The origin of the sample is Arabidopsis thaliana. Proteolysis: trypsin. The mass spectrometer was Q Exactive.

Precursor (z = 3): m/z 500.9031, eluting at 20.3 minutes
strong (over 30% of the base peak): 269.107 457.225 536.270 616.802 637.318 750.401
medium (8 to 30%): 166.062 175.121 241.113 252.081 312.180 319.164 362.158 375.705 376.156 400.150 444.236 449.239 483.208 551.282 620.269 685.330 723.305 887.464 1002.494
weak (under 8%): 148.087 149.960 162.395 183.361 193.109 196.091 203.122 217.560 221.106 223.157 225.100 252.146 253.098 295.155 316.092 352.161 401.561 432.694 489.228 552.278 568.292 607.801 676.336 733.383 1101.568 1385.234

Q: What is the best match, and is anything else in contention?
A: MHMVDHITSHHR
Confidence in the match: very high

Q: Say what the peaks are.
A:
  175.121 y1
  312.180 y2
  449.239 y3
  536.270 y4
  637.318 y5
  319.164 y5++
  750.401 y6
  375.705 y6++
  887.464 y7
  444.236 y7++
  1002.494 y8
  1101.568 y9
  551.282 y9++
  616.802 y10++
  685.330 y11++
  457.225 y11+++
  269.107 b2
  400.150 b3
  376.156 b6++
  432.694 b7++
  295.155 y2-NH3
  733.383 y6-NH3
  607.801 y10-H2O++
  676.336 y11-H2O++
  241.113 a2
  225.100 SH internal
  352.161 VDH internal
  362.158 SHH internal